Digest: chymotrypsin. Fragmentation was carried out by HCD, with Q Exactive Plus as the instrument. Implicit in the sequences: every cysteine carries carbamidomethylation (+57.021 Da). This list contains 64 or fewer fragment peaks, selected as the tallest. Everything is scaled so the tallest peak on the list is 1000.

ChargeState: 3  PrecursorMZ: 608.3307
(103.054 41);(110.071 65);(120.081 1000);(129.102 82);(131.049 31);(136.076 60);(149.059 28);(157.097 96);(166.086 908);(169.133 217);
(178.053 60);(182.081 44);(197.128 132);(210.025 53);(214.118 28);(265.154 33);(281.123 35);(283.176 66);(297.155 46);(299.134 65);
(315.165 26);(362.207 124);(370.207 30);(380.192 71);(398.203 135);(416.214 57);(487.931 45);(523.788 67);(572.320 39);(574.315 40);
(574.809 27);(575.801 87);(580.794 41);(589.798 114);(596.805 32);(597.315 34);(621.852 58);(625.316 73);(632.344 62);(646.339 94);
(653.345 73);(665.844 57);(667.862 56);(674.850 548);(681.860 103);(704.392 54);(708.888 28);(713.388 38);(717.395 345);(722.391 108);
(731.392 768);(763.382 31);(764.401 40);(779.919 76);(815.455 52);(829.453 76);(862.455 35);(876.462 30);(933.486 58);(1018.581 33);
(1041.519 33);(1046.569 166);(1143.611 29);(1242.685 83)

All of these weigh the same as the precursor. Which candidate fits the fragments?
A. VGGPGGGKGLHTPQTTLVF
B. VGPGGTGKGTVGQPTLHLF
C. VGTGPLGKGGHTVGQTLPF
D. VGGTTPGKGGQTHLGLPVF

Best fit: D
Matched b and y ion counts: 7 for A, 6 for B, 5 for C and 15 for D.

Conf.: 0.99
Fragment assignments: 166.086 y1, 265.154 y2, 362.207 y3, 704.392 y14++, 862.455 y18++, 157.097 b2, 214.118 b3, 315.165 b4, 416.214 b5, 589.798 b13++, 646.339 b14++, 674.850 b15++, 731.392 b16++, 779.919 b17++, 829.453 b18++, 297.155 b4-H2O, 398.203 b5-H2O, 580.794 b13-H2O++, 665.844 b15-H2O++, 722.391 b16-H2O++, 129.102 a2, 169.133 int. PV-CO, 197.128 int. PV, 283.176 int. PGK, 110.071 H immonium, 120.081 F immonium